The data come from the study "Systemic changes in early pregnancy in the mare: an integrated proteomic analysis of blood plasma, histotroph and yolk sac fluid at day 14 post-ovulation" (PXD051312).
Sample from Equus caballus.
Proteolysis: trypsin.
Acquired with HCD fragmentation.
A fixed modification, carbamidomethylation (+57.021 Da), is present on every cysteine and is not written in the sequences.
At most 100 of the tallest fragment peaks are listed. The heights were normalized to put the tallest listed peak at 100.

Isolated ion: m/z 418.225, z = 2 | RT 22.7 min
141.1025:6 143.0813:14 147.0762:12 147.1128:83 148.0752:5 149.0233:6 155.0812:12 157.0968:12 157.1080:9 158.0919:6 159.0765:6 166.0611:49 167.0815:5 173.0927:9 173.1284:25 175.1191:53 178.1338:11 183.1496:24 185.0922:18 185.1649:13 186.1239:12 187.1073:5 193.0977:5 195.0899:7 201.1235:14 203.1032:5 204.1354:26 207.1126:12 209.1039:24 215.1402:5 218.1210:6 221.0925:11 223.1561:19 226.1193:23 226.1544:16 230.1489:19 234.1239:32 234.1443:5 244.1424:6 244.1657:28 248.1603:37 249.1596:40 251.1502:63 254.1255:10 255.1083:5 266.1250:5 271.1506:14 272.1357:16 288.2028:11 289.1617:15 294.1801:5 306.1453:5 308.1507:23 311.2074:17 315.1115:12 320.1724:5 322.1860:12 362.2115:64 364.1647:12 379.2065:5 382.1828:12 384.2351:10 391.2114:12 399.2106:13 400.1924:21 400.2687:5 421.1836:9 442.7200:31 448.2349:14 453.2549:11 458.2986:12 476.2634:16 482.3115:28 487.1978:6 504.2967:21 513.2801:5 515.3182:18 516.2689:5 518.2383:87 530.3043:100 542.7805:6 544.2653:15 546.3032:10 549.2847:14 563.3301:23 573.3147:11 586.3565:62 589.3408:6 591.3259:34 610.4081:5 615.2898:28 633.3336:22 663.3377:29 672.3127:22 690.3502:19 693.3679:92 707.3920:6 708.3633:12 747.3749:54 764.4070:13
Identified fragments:
175.1191	y1 +R
289.1617	y2 +N
530.3043	y4 +IQ
693.3679	y5 +Y
764.4070	y6 +A
143.0813	b2 +AA
306.1453	b3 +Y
157.1080	y1-18
158.0919	y1-17
271.1506	y2-18
272.1357	y2-17
399.2106	y3-18
400.1924	y3-17
513.2801	y4-17
747.3749	y6-17
Top candidate: AAYIQNR 90%
Modifications: none
Elemental formula: C36H58N12O11
Calculated monoisotopic mass: 834.4348 Da
Matched intensity: 22%
Cleavages seen: 5 of 6
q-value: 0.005
From protein: Di-N-acetylchitobiase (CTBS, F6TSN2)
Location: 336-342
Taxon: Equus caballus
Measured neutral mass: 834.435 Da
Order taken from the database: I4-Q5
Likely co-fragmented peptide: IHAGPITK, charge 2, m/z 418.75; its peaks: y1 147.1128, y2 248.1603, b2 251.1502, b3 322.1860, b4 379.2065, y4 458.2986, b5 476.2634, y5 515.3182, y6 586.3565